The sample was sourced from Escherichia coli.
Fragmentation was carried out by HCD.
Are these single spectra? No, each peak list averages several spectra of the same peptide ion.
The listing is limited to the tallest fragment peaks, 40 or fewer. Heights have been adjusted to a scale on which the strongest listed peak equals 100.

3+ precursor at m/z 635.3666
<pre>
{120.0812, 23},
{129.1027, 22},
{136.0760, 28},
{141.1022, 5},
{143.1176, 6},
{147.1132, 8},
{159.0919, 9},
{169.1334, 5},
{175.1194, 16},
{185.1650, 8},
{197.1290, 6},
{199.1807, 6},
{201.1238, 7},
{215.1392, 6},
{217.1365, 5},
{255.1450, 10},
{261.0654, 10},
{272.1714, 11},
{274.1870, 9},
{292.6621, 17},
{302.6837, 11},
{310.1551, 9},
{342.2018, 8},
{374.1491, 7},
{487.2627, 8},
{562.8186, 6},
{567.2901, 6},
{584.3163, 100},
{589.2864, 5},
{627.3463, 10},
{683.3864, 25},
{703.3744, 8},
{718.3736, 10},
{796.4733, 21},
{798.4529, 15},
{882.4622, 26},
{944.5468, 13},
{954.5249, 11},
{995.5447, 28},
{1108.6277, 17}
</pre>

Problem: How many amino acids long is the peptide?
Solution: Residue count: 17.

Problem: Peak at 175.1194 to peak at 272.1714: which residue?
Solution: The two peaks differ by 97.0520; this matches proline (P), residue mass 97.0528.

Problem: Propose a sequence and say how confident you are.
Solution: KLEIEGPDILLVPTNPR
Certainty: very strong

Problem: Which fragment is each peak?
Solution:
* 584.3163 = y5
* 995.5447 = b9
* 882.4622 = b8
* 683.3864 = y6
* 796.4733 = y7
* 292.6621 = y5^2
* 1108.6277 = b10
* 175.1194 = y1
* 272.1714 = y2
* 255.1450 = y2-NH3
* 342.2018 = int(DIL)
* 487.2627 = y4
* 197.1290 = int(VP)
* 567.2901 = y5-NH3
* 169.1334 = int(VP-CO)

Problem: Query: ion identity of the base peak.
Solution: The ion observed at m/z 584.3163 is y5. It represents the last 5 residues (PTNPR), charge 1+.